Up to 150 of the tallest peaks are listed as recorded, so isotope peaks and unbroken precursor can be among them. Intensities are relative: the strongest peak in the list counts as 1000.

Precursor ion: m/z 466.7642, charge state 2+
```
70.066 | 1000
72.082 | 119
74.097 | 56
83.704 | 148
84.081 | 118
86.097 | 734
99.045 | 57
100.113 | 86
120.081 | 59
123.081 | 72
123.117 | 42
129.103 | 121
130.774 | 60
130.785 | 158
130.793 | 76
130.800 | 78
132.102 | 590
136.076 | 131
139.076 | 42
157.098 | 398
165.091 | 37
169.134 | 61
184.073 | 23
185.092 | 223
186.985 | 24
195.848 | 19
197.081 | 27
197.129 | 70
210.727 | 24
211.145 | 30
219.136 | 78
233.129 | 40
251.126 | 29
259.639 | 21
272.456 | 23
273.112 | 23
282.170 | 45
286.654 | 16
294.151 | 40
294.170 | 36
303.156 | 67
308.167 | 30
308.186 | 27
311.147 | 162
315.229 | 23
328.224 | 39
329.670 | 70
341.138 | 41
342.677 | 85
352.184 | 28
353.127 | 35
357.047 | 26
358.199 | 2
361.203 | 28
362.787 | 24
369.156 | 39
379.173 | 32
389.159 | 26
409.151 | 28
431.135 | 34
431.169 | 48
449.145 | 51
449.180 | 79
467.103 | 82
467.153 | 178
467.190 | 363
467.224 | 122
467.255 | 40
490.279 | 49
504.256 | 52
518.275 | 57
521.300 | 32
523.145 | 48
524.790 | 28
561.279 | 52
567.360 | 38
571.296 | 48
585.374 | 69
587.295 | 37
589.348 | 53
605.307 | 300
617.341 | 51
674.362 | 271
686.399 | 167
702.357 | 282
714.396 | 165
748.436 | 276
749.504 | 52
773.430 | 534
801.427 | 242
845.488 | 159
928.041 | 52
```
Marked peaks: 70.066 is Imm-P, 86.097 is Imm-L/I, 132.102 is y_1, 773.430 is a_7, 157.098 is a_2, 605.307 is b_5, 702.357 is b_6, 748.436 is y_6, 674.362 is a_6, 801.427 is b_7, 185.092 is b_2, 714.396 is int PYRTPV, 845.488 is y_7, 136.076 is Imm-Y, 72.082 is Imm-V, 342.677 is b_6-18^2+, 197.129 is int PV, 585.374 is y_5, 303.156 is b_5^2+, 169.134 is int PV-28, 518.275 is int PYRT, 504.256 is b_4, 294.151 is b_5-18^2+, 328.224 is y_3, 567.360 is y_5-18, 587.295 is b_5-18
Match: SPYRTPVL
Est. probability: 0.99
Close rivals: -
Molecular formula: C43H69N11O12
Calculated mass: 931.5127 Da
Error: +1.2 ppm
Explained intensity: 61%
Bonds covered: 7 of 7
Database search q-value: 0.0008
Protein: Immunoglobulin superfamily member 10 (IGSF10, Q6WRI0)
Position in protein: 1024-1031
Residues the ladder does not order: none

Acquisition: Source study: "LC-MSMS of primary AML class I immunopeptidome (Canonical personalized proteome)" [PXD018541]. Origin (species): Homo sapiens. Experimental condition: material: leukemic blasts; clinical group: acute myeloid leukemia; extract: MHC class I peptides. The samples were not digested with a protease. Measured on Q Exactive HF.